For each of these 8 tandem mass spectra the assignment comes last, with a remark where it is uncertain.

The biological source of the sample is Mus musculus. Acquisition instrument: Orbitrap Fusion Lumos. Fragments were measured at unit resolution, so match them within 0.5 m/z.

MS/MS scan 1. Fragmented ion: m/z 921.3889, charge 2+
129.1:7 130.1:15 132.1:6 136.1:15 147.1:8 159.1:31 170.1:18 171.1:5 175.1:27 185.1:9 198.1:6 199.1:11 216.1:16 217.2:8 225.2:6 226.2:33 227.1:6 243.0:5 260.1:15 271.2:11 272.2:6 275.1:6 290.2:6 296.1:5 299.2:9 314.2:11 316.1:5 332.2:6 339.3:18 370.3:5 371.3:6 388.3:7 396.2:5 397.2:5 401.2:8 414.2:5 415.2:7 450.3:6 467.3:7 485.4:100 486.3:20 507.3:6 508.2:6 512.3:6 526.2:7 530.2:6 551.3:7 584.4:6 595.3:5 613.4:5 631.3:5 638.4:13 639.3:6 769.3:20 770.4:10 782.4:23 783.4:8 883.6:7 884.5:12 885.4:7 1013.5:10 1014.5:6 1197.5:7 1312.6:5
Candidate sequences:
#1 DSESES(ph)DETPTVPQLK (60%)
#2 DSESESDET(ph)PTVPQLK (20%)
#3 DSES(ph)ESDETPTVPQLK (15%)
Species: Mus musculus
Identified fragments, taking the likeliest candidate:
129.1 7 y1-H2O
130.1 15 y1-NH3
132.1 6 unknown
136.1 15 unknown
147.1 8 y1
159.1 31 unknown
170.1 18 unknown
171.1 5 unknown
175.1 27 a2
185.1 9 b2-H2O
198.1 6 unknown
199.1 11 unknown
216.1 16 unknown
217.2 8 unknown
225.2 6 unknown
226.2 33 unknown
227.1 6 unknown
243.0 5 unknown
260.1 15 y2
271.2 11 unknown
272.2 6 unknown
275.1 6 unknown
290.2 6 unknown
296.1 5 unknown
299.2 9 unknown
314.2 11 b3-H2O
316.1 5 unknown
332.2 6 b3
339.3 18 unknown
370.3 5 y3-H2O
371.3 6 y3-NH3
388.3 7 y3
396.2 5 unknown
397.2 5 unknown
401.2 8 b4-H2O
414.2 5 unknown
415.2 7 unknown
450.3 6 unknown
467.3 7 y4-H2O
485.4 100 y4
486.3 20 y4 13C
507.3 6 unknown
508.2 6 unknown
512.3 6 unknown
526.2 7 unknown
530.2 6 b5-H2O
551.3 7 unknown
584.4 6 y5
595.3 5 unknown
613.4 5 unknown
631.3 5 unknown
638.4 13 unknown
639.3 6 unknown
769.3 20 unknown
770.4 10 unknown
782.4 23 y7
783.4 8 y7 13C
883.6 7 y8
884.5 12 unknown
885.4 7 unknown
1013.5 10 unknown
1014.5 6 unknown
1197.5 7 unknown
1312.6 5 unknown

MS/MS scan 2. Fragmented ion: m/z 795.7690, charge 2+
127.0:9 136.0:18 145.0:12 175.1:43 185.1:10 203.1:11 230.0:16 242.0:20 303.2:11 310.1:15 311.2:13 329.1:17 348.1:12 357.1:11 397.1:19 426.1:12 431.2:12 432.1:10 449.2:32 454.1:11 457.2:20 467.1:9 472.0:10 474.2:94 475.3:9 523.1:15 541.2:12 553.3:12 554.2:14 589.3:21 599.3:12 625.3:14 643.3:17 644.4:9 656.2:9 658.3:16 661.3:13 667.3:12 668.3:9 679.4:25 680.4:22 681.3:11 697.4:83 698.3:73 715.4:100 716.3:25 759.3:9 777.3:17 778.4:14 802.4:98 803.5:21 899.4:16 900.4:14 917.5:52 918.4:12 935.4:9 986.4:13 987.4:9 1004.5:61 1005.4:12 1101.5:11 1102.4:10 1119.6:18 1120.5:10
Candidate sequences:
#1 GSDNDSDSGS(ph)DGGGQR (95%)
#2 GSDNDSDS(ph)GSDGGGQR (5%)
Modified residues: phosphorylation on S10
Elemental formula: C53H84N21O34P
Calculated mass: 1589.5227 Da
Share of listed intensity explained: 49%
Bonds covered: 5 of 15
Species: Mus musculus
Residues the ladder does not order: G1-S2, D3-S10
Identified fragments, taking the likeliest candidate:
127.0 9 b2-H2O
136.0 18 unknown
145.0 12 b2
175.1 43 y1
185.1 10 unknown
203.1 11 unknown
230.0 16 unknown
242.0 20 b3-H2O
303.2 11 y2
310.1 15 unknown
311.2 13 unknown
329.1 17 unknown
348.1 12 unknown
357.1 11 b4-NH3
397.1 19 unknown
426.1 12 unknown
431.2 12 unknown
432.1 10 unknown
449.2 32 unknown
454.1 11 unknown
457.2 20 y5-NH3
467.1 9 unknown
472.0 10 b5-NH3
474.2 94 y5
475.3 9 y5 13C
523.1 15 unknown
541.2 12 unknown
553.3 12 unknown
554.2 14 unknown
589.3 21 y6
599.3 12 unknown
625.3 14 unknown
643.3 17 unknown
644.4 9 unknown
656.2 9 unknown
658.3 16 y7-H3PO4
661.3 13 unknown
667.3 12 unknown
668.3 9 unknown
679.4 25 unknown
680.4 22 unknown
681.3 11 unknown
697.4 83 unknown
698.3 73 unknown
715.4 100 y8-H3PO4
716.3 25 y8-H3PO4 13C
759.3 9 unknown
777.3 17 unknown
778.4 14 unknown
802.4 98 y9-H3PO4
803.5 21 y9-H3PO4 13C
899.4 16 unknown
900.4 14 unknown
917.5 52 y10-H3PO4
918.4 12 y10-H3PO4 13C
935.4 9 unknown
986.4 13 unknown
987.4 9 unknown
1004.5 61 y11-H3PO4
1005.4 12 y11-H3PO4 13C
1101.5 11 unknown
1102.4 10 unknown
1119.6 18 y12-H3PO4
1120.5 10 y12-H3PO4 13C

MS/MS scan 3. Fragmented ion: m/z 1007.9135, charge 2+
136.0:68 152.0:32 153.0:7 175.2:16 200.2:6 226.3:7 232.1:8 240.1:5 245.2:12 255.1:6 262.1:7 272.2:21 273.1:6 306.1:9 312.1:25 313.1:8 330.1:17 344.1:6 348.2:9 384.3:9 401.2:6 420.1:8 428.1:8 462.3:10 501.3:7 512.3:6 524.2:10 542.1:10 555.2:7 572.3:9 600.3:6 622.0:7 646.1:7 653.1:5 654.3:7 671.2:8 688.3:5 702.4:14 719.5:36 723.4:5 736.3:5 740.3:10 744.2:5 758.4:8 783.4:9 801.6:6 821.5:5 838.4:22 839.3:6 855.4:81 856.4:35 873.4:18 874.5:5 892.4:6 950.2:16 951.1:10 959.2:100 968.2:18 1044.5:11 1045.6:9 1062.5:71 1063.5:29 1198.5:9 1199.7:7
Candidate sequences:
#1 RDEQAAS(ph)DPMDQETVSR (99%)
Modified residues: phosphorylation on S7
Elemental formula: C75H124N25O36PS
Calculated mass: 2013.8099 Da
Share of listed intensity explained: 58%
Bonds covered: 10 of 16
Species: Mus musculus
Residues the ladder does not order: R1-D2, Q4-A5, P9-D11, Q12-E13, T14-V15
Identified fragments:
136.0 68 unknown
152.0 32 unknown
153.0 7 unknown
175.2 16 y1
200.2 6 unknown
226.3 7 unknown
232.1 8 unknown
240.1 5 unknown
245.2 12 y2-NH3
255.1 6 b2-NH3
262.1 7 y2
272.2 21 b2
273.1 6 unknown
306.1 9 unknown
312.1 25 unknown
313.1 8 unknown
330.1 17 unknown
344.1 6 unknown
348.2 9 unknown
384.3 9 b3-NH3
401.2 6 b3
420.1 8 unknown
428.1 8 unknown
462.3 10 y4
501.3 7 a4
512.3 6 b4-NH3
524.2 10 unknown
542.1 10 unknown
555.2 7 unknown
572.3 9 a5
600.3 6 b5
622.0 7 unknown
646.1 7 unknown
653.1 5 unknown
654.3 7 b6-NH3
671.2 8 b6
688.3 5 unknown
702.4 14 y6-NH3
719.5 36 y6
723.4 5 unknown
736.3 5 unknown
740.3 10 b7-H3PO4
744.2 5 unknown
758.4 8 unknown
783.4 9 unknown
801.6 6 unknown
821.5 5 b7-NH3
838.4 22 b7
839.3 6 b7 13C
855.4 81 b8-H3PO4
856.4 35 b8-H3PO4 13C
873.4 18 unknown
874.5 5 unknown
892.4 6 unknown
950.2 16 unknown
951.1 10 unknown
959.2 100 precursor-H3PO4²⁺
968.2 18 unknown
1044.5 11 y9-H2O
1045.6 9 unknown
1062.5 71 y9
1063.5 29 y9 13C
1198.5 9 b11-H3PO4
1199.7 7 b11-H3PO4 13C

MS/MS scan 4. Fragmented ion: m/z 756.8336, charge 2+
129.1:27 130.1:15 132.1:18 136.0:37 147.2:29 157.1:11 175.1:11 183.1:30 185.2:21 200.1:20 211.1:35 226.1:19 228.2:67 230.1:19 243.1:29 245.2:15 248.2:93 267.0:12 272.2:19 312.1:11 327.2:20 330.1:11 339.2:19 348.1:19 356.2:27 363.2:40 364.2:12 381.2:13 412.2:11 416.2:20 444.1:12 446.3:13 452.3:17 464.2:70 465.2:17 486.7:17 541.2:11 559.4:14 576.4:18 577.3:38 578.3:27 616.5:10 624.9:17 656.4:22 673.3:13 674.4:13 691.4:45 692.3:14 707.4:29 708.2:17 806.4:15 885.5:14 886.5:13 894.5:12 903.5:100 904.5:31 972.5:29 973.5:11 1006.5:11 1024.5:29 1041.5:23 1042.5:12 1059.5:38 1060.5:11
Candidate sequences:
#1 LNQSS(ph)PDNLTDTK (95%)
#2 LNQS(ph)SPDNLTDTK (5%)
Modified residues: phosphorylation on S5
Elemental formula: C58H98N17O28P
Calculated mass: 1511.6505 Da
Share of listed intensity explained: 57%
Bonds covered: 10 of 12
Species: Mus musculus
Residues the ladder does not order: L1-N2, S4-S5
Identified fragments, taking the likeliest candidate:
129.1 27 y1-H2O
130.1 15 unknown
132.1 18 unknown
136.0 37 unknown
147.2 29 y1
157.1 11 unknown
175.1 11 unknown
183.1 30 unknown
185.2 21 unknown
200.1 20 a2
211.1 35 b2-NH3
226.1 19 unknown
228.2 67 b2
230.1 19 y2-H2O
243.1 29 unknown
245.2 15 unknown
248.2 93 y2
267.0 12 unknown
272.2 19 unknown
312.1 11 unknown
327.2 20 unknown
330.1 11 unknown
339.2 19 b3-NH3
348.1 19 unknown
356.2 27 b3
363.2 40 y3
364.2 12 y3 13C
381.2 13 unknown
412.2 11 unknown
416.2 20 unknown
444.1 12 unknown
446.3 13 y4-H2O
452.3 17 y8²⁺
464.2 70 y4
465.2 17 y4 13C
486.7 17 unknown
541.2 11 unknown
559.4 14 unknown
576.4 18 unknown
577.3 38 y5
578.3 27 unknown
616.5 10 unknown
624.9 17 unknown
656.4 22 unknown
673.3 13 y6-H2O
674.4 13 unknown
691.4 45 y6
692.3 14 y6 13C
707.4 29 unknown
708.2 17 unknown
806.4 15 y7
885.5 14 y8-H2O
886.5 13 unknown
894.5 12 unknown
903.5 100 y8
904.5 31 y8 13C
972.5 29 y9-H3PO4
973.5 11 y9-H3PO4 13C
1006.5 11 unknown
1024.5 29 unknown
1041.5 23 unknown
1042.5 12 unknown
1059.5 38 y10-H3PO4
1060.5 11 y10-H3PO4 13C

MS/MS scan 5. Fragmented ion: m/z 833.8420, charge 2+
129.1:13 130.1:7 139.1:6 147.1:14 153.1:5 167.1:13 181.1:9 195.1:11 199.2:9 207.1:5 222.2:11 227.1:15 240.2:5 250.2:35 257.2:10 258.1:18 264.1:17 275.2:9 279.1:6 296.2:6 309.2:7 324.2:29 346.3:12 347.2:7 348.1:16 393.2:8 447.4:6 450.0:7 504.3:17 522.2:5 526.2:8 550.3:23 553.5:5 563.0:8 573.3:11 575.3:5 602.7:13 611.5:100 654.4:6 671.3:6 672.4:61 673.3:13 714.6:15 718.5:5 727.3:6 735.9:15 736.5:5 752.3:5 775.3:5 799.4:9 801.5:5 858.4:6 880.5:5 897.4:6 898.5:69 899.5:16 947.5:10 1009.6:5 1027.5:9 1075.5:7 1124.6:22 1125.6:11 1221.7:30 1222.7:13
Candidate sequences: unidentified

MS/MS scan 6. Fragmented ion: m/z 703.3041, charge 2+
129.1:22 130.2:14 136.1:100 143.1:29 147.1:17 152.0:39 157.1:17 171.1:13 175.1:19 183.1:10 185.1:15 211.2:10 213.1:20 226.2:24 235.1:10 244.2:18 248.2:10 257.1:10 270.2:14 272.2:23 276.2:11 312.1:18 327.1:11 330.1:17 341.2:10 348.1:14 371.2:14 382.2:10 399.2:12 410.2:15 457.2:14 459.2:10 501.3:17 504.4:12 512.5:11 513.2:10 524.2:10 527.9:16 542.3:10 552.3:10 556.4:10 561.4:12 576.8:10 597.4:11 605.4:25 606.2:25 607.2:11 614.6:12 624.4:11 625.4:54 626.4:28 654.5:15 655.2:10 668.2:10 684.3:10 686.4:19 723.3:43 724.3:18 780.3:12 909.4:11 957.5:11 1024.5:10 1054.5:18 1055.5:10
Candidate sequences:
#1 GLGGPDGEPASGS(ph)PK (90%)
#2 GLGGPDGEPAS(ph)GSPK (10%)
Modified residues: phosphorylation on S13
Elemental formula: C55H89N16O25P
Calculated mass: 1404.5922 Da
Share of listed intensity explained: 30%
Bonds covered: 8 of 14
Species: Mus musculus
Residues the ladder does not order: G1-L2, G7-E8, A10-S13
Identified fragments, taking the likeliest candidate:
129.1 22 y1-H2O
130.2 14 unknown
136.1 100 unknown
143.1 29 a2
147.1 17 y1
152.0 39 unknown
157.1 17 unknown
171.1 13 b2
175.1 19 unknown
183.1 10 unknown
185.1 15 unknown
211.2 10 unknown
213.1 20 unknown
226.2 24 y2-H2O
235.1 10 unknown
244.2 18 y2
248.2 10 unknown
257.1 10 a4
270.2 14 unknown
272.2 23 unknown
276.2 11 unknown
312.1 18 unknown
327.1 11 unknown
330.1 17 unknown
341.2 10 unknown
348.1 14 unknown
371.2 14 unknown
382.2 10 b5
399.2 12 unknown
410.2 15 unknown
457.2 14 y5-H3PO4
459.2 10 unknown
501.3 17 unknown
504.4 12 unknown
512.5 11 unknown
513.2 10 unknown
524.2 10 unknown
527.9 16 unknown
542.3 10 unknown
552.3 10 unknown
556.4 10 unknown
561.4 12 y11²⁺
576.8 10 unknown
597.4 11 unknown
605.4 25 unknown
606.2 25 unknown
607.2 11 unknown
614.6 12 unknown
624.4 11 unknown
625.4 54 y7-H3PO4
626.4 28 unknown
654.5 15 precursor-H3PO4²⁺
655.2 10 unknown
668.2 10 unknown
684.3 10 unknown
686.4 19 unknown
723.3 43 y7
724.3 18 y7 13C
780.3 12 b9
909.4 11 y9
957.5 11 unknown
1024.5 10 y10
1054.5 18 unknown
1055.5 10 unknown

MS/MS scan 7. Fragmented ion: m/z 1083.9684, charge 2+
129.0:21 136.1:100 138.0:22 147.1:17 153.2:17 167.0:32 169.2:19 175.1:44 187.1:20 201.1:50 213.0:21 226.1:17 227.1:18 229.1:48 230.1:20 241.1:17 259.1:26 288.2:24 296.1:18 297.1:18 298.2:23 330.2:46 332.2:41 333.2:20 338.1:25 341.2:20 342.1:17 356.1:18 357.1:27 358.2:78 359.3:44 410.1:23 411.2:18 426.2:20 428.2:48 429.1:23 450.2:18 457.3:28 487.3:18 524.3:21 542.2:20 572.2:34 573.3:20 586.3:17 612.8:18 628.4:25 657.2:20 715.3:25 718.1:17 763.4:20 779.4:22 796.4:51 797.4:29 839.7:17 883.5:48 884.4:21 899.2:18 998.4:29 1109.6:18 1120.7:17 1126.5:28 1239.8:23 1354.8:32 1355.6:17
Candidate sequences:
#1 EEPMEVDIQDSPASIS(ph)PSR (90%)
#2 EEPMEVDIQDSPAS(ph)ISPSR (5%)
Modified residues: phosphorylation on S16
Elemental formula: C86H140N23O38PS
Calculated mass: 2165.9188 Da
Share of listed intensity explained: 35%
Bonds covered: 8 of 18
Species: Mus musculus
Residues the ladder does not order: E5-V6, D7-I8, Q9-P12, A13-S16, P17-S18
Identified fragments, taking the likeliest candidate:
129.0 21 unknown
136.1 100 unknown
138.0 22 unknown
147.1 17 unknown
153.2 17 unknown
167.0 32 unknown
169.2 19 unknown
175.1 44 y1
187.1 20 unknown
201.1 50 unknown
213.0 21 unknown
226.1 17 unknown
227.1 18 unknown
229.1 48 unknown
230.1 20 unknown
241.1 17 b2-H2O
259.1 26 b2
288.2 24 unknown
296.1 18 unknown
297.1 18 unknown
298.2 23 unknown
330.2 46 unknown
332.2 41 unknown
333.2 20 unknown
338.1 25 b3-H2O
341.2 20 y3-H2O
342.1 17 unknown
356.1 18 b3
357.1 27 unknown
358.2 78 unknown
359.3 44 y3
410.1 23 unknown
411.2 18 unknown
426.2 20 unknown
428.2 48 y4-H3PO4
429.1 23 unknown
450.2 18 unknown
457.3 28 unknown
487.3 18 b4
524.3 21 unknown
542.2 20 unknown
572.2 34 unknown
573.3 20 unknown
586.3 17 unknown
612.8 18 y11²⁺
628.4 25 y6-H3PO4
657.2 20 unknown
715.3 25 b6
718.1 17 unknown
763.4 20 unknown
779.4 22 y7-H2O
796.4 51 y8-H3PO4
797.4 29 y7
839.7 17 unknown
883.5 48 y9-H3PO4
884.4 21 y9-H3PO4 13C
899.2 18 unknown
998.4 29 unknown
1109.6 18 unknown
1120.7 17 unknown
1126.5 28 y11-H3PO4
1239.8 23 y12-H3PO4
1354.8 32 y13-H3PO4
1355.6 17 y13-H3PO4 13C

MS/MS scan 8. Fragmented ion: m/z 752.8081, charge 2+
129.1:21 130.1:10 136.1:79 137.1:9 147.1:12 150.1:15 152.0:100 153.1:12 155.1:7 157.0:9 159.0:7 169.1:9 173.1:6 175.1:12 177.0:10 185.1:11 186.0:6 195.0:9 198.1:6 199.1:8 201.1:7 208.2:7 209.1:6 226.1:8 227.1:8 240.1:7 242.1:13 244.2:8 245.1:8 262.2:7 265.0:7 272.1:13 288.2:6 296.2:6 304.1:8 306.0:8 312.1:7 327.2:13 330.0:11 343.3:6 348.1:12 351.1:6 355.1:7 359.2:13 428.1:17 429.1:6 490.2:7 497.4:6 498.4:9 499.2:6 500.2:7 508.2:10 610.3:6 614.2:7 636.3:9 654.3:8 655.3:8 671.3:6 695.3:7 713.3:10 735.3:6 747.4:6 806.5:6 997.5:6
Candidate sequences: unidentified